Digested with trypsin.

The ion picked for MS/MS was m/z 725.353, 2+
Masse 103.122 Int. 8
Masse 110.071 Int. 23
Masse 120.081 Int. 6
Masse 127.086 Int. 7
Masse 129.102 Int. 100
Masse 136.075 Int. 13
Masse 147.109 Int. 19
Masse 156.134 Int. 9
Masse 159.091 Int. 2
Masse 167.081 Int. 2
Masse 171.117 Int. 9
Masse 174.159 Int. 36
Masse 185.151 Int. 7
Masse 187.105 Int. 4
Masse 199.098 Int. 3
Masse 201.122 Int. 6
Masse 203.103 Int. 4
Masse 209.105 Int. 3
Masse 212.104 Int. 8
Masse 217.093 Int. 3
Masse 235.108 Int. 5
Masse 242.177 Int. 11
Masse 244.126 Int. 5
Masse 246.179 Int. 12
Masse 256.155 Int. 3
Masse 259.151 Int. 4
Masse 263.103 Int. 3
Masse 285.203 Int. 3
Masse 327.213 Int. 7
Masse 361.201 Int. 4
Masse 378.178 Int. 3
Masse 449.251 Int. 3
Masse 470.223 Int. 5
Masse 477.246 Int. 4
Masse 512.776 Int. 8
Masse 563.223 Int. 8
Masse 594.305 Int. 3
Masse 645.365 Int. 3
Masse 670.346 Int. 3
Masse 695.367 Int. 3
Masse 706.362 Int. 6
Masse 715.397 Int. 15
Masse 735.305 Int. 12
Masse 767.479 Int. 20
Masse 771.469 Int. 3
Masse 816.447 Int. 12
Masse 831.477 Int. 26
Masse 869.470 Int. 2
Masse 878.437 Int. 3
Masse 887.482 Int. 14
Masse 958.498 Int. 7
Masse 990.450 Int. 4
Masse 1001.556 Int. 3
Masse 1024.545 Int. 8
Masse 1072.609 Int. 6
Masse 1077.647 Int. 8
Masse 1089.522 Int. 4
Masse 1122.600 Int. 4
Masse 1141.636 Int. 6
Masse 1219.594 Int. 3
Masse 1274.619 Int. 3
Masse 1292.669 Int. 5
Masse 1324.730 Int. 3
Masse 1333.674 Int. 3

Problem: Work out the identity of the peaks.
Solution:
129.102 → y(1)-H2O
110.071 → imm(H)
715.397 → y(7)
887.482 → y(9)
136.075 → imm(Y)
246.179 → y(2)
735.305 → b(6)
816.447 → y(8)
563.223 → b(4)
1024.545 → y(10)
512.776 → y(10)(2+)
120.081 → imm(F)
235.108 → a(2)
470.223 → internal PASVD
990.450 → b(9)
263.103 → b(2)
594.305 → y(11)(2+)
869.470 → y(9)-H2O

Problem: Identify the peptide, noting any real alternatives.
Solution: DFYHATPASVDVK [very high]